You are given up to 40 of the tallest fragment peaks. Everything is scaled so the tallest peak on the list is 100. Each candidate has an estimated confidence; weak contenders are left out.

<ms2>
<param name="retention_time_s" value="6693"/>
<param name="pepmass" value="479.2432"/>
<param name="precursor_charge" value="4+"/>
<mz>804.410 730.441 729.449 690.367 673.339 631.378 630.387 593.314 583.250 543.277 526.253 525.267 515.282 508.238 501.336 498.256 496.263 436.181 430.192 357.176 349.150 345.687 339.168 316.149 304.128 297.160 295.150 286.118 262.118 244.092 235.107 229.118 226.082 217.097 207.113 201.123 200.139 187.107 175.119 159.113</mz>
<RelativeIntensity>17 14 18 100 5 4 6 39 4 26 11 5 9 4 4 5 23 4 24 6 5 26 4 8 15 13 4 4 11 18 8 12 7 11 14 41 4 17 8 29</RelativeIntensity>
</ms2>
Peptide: SVENIVFSSFNPPPSHR
Chance of being right: 0.99
Monoisotopic mass: 1912.9432 Da
Precursor error: +0.3 ppm
Intensity explained: 86%
Bonds covered: 9 of 16
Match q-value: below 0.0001
Precursor neutral mass: 1912.944 Da
Order not fixed by the main ion series: S1-V2, V6-F10, P14-H16
Peak identities:
* 175.12 = y_1
* 496.26 = y_4
* 593.31 = y_5
* 297.16 = y_5²⁺
* 690.37 = y_6
* 345.69 = y_6²⁺
* 804.41 = y_7
* 187.11 = b_2
* 316.15 = b_3
* 430.19 = b_4
* 543.28 = b_5
* 295.15 = y_2-NH3
* 673.34 = y_6-NH3
* 525.27 = b_5-H2O
* 526.25 = b_5-NH3
* 159.11 = a_2
* 515.28 = a_5
* 201.12 = int. VE-CO
* 207.11 = int. FS-CO
* 217.10 = int. FS-H2O
* 226.08 = int. EN-H2O
* 229.12 = int. VE
* 235.11 = int. FS
* 244.09 = int. EN
* 262.12 = int. FN
* 339.17 = int. ENI-H2O
* 349.15 = int. SFN
* 357.18 = int. ENI
* 436.18 = int. SSFN

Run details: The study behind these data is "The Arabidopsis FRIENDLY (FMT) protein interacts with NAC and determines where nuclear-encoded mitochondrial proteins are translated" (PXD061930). Sample organism: Arabidopsis thaliana. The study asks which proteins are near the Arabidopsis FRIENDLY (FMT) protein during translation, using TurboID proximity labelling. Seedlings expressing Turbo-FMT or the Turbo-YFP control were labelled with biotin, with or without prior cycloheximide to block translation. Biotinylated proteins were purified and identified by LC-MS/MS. Sample conditions: material: seedlings; time: 8 days growth, 6 h biotin labelling; medium: liquid medium; extract: streptavidin-purified biotinylated proteins, on-bead trypsin digest. Enzymatic digestion was performed using trypsin. The experiment used Q Exactive Plus as its mass spectrometer.